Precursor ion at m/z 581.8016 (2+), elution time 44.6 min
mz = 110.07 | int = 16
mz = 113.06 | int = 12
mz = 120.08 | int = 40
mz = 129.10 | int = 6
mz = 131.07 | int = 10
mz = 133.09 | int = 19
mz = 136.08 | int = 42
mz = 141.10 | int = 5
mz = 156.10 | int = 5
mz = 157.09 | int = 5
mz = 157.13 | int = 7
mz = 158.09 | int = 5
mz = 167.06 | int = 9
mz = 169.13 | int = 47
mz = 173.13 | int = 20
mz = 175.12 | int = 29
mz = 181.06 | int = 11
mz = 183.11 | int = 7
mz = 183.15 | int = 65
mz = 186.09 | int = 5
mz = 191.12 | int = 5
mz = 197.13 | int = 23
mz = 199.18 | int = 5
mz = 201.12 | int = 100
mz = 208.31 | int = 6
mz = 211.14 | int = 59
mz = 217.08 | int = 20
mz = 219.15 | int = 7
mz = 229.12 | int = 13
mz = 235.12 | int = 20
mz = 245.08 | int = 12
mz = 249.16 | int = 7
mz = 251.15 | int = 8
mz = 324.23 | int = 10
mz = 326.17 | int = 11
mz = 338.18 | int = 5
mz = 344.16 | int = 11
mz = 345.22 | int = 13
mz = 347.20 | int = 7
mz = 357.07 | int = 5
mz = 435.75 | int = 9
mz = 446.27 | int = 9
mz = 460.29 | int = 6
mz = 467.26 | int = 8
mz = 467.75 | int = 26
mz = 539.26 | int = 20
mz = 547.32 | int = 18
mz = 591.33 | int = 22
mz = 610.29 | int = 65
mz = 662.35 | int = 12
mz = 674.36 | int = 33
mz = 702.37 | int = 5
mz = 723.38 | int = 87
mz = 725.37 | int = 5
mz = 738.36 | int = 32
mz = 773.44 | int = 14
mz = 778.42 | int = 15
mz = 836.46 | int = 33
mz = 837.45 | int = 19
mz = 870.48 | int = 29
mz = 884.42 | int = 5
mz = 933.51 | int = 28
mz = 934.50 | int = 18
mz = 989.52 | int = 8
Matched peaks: 175.12 [y1 +R]; 347.20 [y3 +TA]; 460.29 [y4 +L]; 591.33 [y5 +M]; 738.36 [y6 +M[Oxidation]]; 467.75 [y8²⁺ +PV]; 229.12 [b2 +DI]; 326.17 [b3 +P]; 158.09 [y1-NH3]; 674.36 [y6-CH4SO]; 773.44 [y7-CH4SO]; 870.48 [y8-CH4SO]; 435.75 [y8-CH4SO²⁺]; 201.12 [a2]; 344.16 [internal-PVM[Oxidation]]
Sequences that fit:
1. DIPVM[Oxidation]MLTAR (very high, 98%)
Modifications: oxidation on M5 | Matched intensity: 28% | Bonds covered: 7 of 9 | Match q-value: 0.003 | Neutral mass: 1161.589 Da

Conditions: Digestion protease: trypsin. Instrument used: Q Exactive. Fragmentation used: HCD.